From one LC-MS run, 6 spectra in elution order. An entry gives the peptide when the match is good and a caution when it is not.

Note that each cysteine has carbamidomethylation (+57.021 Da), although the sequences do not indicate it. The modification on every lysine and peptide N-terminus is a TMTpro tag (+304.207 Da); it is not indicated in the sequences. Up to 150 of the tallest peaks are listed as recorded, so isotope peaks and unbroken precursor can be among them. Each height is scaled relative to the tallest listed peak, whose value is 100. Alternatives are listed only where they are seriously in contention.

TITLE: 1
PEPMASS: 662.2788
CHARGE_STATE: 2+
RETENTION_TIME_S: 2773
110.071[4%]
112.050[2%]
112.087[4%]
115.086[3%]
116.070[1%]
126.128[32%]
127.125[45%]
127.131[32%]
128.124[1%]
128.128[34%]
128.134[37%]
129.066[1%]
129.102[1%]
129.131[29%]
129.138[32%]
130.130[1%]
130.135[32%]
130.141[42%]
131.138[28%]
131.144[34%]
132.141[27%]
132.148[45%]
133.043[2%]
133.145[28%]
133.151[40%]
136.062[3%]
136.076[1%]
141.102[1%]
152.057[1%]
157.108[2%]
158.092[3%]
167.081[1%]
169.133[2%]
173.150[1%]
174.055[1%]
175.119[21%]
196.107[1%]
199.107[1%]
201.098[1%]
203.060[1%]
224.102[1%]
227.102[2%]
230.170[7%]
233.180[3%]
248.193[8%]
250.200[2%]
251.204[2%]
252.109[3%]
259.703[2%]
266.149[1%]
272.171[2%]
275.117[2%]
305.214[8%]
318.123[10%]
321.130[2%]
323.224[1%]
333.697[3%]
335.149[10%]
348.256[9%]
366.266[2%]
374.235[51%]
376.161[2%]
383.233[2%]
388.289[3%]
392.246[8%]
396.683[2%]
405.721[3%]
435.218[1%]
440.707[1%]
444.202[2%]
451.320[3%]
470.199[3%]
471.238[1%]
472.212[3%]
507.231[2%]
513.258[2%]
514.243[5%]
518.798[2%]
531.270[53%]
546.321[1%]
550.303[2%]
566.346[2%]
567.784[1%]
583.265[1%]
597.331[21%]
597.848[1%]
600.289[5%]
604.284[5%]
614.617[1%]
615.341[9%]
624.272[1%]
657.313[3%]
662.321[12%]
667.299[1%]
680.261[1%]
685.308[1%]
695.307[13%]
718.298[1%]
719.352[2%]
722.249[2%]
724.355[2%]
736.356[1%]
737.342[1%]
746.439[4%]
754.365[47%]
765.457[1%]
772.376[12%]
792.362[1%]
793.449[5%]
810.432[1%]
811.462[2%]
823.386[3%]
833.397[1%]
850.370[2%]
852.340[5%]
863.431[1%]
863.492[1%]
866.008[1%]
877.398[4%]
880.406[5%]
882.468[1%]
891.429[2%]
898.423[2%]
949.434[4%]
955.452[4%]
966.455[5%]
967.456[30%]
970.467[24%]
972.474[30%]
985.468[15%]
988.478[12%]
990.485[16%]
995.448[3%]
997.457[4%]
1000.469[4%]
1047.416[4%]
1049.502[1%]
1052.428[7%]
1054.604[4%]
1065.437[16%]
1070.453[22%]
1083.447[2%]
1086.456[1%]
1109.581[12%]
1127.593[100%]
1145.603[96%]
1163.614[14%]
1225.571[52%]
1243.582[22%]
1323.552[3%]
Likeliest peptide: S(+79.97)PGS(+79.97)PVCR, good
Molecular formula: C42[13C]7H85N13[15N]2O21P2S
Bonds covered: 4 of 7
Peak identities: 175.119 [y1], 335.149 [y2], 531.270 [y4], 852.340 [y7], 472.212 [b1], 157.108 [y1-H2O], 158.092 [y1-NH3], 318.123 [y2-NH3], 513.258 [y4-H2O], 514.243 [y4-NH3], 600.289 [y5-H3PO4], 680.261 [y5-H2O], 657.313 [y6-H3PO4], 754.365 [y7-H3PO4], 695.307 [b4-H3PO4], 792.362 [b5-H3PO4], 891.429 [b6-H3PO4], 1323.552 [precursor], 112.087 [immonium R-NH3], 133.043 [immonium C(cam)], 305.214 [intact tag], 126.128 [tag reporter], 127.125 [tag reporter], 127.131 [tag reporter], 128.124 [tag reporter], 128.128 [tag reporter], 128.134 [tag reporter], 129.131 [tag reporter], 129.138 [tag reporter], 130.130 [tag reporter], 130.135 [tag reporter], 130.141 [tag reporter], 131.138 [tag reporter], 131.144 [tag reporter], 132.141 [tag reporter], 132.148 [tag reporter], 133.145 [tag reporter], 133.151 [tag reporter]

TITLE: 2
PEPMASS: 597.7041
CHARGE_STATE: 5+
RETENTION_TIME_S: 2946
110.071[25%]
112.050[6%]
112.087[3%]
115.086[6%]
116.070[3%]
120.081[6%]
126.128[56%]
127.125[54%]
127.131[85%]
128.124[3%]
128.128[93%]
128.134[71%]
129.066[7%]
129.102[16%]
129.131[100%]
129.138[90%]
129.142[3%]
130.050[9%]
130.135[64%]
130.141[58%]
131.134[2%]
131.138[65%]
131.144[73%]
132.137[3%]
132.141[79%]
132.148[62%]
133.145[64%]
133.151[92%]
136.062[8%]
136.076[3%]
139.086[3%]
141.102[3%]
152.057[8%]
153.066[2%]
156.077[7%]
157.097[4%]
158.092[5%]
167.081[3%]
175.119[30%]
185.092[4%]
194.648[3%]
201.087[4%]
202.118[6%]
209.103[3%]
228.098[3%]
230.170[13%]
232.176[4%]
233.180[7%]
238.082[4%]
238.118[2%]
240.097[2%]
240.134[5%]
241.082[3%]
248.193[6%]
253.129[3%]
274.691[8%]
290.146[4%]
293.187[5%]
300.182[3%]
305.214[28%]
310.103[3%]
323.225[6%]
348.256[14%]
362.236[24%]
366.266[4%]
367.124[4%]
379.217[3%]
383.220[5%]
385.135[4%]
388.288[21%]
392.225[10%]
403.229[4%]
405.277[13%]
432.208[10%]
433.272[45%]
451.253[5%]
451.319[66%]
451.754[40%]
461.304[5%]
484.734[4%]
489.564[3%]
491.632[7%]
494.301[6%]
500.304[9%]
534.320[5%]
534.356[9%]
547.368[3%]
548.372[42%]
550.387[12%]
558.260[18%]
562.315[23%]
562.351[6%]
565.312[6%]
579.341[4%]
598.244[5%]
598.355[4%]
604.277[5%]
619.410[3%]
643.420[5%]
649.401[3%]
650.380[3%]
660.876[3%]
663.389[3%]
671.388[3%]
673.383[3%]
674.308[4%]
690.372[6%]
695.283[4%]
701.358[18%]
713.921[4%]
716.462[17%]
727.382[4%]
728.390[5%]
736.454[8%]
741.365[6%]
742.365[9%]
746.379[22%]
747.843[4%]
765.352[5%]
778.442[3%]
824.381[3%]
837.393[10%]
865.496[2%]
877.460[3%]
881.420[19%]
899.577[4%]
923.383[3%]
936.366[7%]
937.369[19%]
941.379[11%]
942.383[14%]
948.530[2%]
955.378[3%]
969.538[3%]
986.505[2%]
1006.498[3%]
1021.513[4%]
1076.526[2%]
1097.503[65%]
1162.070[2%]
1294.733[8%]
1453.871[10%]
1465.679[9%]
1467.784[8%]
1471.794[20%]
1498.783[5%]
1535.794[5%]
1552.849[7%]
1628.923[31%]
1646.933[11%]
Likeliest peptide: no confident match

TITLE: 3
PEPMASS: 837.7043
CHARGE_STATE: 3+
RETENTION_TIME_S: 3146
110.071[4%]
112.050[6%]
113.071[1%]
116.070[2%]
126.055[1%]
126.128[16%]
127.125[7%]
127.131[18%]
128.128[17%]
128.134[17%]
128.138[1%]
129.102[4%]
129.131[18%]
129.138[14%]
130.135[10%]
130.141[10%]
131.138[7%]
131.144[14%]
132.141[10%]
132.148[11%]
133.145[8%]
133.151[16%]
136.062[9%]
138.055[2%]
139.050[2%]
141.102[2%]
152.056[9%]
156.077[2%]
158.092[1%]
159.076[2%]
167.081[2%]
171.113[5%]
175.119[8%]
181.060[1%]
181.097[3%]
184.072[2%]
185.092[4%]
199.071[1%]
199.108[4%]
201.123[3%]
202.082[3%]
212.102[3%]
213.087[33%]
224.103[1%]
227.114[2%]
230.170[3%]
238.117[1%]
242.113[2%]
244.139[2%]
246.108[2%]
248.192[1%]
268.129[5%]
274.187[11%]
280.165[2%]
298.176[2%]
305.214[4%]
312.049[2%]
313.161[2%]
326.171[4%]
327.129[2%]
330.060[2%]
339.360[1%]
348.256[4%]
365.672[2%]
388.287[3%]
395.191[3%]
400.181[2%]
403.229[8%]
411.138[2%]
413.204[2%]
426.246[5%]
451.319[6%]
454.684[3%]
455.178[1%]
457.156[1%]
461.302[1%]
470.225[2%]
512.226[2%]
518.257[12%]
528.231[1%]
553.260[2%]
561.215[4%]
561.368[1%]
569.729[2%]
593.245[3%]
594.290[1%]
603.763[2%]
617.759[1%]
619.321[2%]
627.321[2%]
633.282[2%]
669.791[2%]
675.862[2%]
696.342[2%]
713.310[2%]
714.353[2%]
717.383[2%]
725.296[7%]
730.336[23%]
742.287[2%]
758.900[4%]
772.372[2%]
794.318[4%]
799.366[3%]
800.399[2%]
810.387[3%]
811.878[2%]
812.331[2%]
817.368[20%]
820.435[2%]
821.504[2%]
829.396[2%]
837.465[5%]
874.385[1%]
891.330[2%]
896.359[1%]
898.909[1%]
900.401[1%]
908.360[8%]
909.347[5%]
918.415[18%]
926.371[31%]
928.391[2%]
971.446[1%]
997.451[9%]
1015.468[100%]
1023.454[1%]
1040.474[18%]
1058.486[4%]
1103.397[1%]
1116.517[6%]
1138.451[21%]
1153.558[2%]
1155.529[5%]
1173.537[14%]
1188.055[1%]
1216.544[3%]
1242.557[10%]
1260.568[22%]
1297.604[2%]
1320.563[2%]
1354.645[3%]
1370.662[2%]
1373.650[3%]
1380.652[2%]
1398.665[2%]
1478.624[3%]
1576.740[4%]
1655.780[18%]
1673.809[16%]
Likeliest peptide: no reliable match

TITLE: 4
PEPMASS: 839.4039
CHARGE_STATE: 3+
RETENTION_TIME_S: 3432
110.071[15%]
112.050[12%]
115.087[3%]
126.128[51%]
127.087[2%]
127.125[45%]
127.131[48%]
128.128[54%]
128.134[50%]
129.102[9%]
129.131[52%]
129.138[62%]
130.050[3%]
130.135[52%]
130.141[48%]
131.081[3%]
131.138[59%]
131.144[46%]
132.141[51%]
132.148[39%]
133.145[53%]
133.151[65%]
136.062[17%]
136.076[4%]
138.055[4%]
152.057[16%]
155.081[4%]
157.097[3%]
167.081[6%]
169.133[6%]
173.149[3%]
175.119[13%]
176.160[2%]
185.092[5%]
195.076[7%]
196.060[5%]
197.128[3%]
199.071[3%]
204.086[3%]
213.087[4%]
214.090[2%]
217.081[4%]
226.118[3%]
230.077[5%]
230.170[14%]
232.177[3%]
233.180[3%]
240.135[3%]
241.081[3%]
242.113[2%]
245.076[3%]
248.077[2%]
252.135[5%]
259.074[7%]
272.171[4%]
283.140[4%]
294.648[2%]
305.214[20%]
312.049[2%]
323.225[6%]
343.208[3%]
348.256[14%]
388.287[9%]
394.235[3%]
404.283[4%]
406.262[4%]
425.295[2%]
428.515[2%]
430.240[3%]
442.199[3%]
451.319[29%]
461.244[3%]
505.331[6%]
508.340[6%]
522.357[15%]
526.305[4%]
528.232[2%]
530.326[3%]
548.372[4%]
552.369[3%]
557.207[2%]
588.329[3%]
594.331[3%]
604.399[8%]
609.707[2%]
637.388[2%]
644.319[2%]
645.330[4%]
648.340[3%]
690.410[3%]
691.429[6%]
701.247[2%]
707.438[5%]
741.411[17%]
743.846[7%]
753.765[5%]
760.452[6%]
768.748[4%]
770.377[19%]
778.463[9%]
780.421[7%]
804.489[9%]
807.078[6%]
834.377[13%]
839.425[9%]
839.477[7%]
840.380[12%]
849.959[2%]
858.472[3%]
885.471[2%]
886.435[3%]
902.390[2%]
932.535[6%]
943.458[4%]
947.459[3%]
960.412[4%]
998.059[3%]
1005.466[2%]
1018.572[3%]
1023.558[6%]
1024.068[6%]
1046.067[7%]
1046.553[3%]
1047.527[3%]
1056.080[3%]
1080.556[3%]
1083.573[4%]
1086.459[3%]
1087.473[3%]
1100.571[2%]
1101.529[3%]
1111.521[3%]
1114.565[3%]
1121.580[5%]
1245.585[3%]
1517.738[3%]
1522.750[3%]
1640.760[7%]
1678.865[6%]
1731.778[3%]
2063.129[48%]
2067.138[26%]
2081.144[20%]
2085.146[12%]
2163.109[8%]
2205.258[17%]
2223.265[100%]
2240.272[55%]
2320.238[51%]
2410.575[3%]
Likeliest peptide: unknown

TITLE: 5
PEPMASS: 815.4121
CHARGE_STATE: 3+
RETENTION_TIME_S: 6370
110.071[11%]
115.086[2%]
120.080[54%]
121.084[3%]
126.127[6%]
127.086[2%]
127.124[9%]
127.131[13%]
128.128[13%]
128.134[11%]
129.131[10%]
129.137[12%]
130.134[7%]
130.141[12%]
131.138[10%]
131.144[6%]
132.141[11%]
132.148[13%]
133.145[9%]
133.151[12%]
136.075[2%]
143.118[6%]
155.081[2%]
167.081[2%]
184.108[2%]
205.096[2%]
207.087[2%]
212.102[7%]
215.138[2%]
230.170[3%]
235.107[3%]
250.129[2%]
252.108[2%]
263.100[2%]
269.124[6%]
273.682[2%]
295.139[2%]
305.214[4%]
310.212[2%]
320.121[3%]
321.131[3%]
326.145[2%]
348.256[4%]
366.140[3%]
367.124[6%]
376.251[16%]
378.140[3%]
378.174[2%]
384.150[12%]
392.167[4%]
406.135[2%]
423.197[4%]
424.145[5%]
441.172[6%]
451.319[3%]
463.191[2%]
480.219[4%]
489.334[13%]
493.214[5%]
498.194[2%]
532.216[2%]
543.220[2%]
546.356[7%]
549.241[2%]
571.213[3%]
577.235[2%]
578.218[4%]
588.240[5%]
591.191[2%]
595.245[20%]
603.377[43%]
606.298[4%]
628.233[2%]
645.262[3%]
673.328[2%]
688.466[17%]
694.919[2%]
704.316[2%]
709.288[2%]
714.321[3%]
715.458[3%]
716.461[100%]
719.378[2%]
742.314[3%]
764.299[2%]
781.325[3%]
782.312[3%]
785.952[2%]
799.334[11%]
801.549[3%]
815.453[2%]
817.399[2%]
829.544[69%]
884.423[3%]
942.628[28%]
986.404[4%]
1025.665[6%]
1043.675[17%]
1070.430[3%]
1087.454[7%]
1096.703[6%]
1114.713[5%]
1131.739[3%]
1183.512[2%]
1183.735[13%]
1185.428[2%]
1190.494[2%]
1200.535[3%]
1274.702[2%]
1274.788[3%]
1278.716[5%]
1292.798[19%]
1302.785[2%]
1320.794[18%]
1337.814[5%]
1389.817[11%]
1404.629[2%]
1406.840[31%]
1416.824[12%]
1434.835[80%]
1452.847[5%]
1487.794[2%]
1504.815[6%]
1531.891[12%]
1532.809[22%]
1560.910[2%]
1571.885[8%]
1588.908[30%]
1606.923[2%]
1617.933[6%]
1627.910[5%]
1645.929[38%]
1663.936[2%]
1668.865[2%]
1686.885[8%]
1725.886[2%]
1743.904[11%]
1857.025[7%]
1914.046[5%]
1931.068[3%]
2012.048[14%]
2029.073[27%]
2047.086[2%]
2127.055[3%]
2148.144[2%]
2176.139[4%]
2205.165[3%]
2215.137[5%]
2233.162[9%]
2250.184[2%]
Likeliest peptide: no confident match

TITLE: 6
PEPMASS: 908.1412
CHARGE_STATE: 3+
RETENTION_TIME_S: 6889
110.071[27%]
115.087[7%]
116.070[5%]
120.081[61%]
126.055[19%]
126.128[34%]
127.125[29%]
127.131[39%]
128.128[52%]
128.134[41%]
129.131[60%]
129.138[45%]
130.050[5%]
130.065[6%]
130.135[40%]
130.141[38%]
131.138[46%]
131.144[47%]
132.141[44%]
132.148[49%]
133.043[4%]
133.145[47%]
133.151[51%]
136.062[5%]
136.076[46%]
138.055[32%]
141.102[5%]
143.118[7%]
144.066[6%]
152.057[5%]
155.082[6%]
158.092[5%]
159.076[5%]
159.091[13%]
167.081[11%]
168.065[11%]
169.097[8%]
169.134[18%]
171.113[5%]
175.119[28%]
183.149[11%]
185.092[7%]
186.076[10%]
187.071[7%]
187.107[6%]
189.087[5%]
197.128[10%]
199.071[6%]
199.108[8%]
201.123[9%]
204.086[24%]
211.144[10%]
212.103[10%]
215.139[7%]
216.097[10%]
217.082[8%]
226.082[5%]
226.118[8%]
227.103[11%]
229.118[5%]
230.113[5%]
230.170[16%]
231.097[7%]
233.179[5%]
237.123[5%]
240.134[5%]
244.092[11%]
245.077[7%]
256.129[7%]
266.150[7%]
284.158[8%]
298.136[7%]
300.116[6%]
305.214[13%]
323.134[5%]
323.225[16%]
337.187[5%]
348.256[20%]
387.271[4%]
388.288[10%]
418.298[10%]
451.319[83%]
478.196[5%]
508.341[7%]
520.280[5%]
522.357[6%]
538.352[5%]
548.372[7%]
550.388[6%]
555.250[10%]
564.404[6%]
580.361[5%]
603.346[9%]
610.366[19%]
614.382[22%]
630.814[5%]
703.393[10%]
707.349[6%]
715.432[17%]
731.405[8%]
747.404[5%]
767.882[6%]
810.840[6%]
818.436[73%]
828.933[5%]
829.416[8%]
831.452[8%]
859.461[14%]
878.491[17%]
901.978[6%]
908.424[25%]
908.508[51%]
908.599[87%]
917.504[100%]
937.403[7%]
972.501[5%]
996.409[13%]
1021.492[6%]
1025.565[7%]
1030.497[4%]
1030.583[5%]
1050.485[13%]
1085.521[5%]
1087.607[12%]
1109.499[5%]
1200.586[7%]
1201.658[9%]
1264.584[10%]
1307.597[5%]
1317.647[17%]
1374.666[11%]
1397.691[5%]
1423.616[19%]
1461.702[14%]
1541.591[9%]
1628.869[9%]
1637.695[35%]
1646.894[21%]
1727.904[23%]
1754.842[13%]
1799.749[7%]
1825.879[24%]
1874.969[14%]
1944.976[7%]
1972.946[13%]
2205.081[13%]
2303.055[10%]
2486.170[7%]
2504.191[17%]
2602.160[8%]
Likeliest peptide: not identified

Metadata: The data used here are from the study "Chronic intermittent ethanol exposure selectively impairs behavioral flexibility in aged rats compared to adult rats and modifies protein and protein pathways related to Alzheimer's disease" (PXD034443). Sample source (organism): Rattus norvegicus. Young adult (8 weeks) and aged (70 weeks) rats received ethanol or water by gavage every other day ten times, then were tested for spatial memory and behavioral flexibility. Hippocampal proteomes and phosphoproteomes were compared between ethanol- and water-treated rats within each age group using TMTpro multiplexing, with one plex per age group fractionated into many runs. Recorded for this sample: material: hippocampus; time: aged (70 weeks old at start); extract: phosphopeptide enrichment; tmt mix: ethanol gavage and water gavage rats; fraction: 11. Proteins were proteolysed with trypsin. These spectra were measured on Q Exactive HF.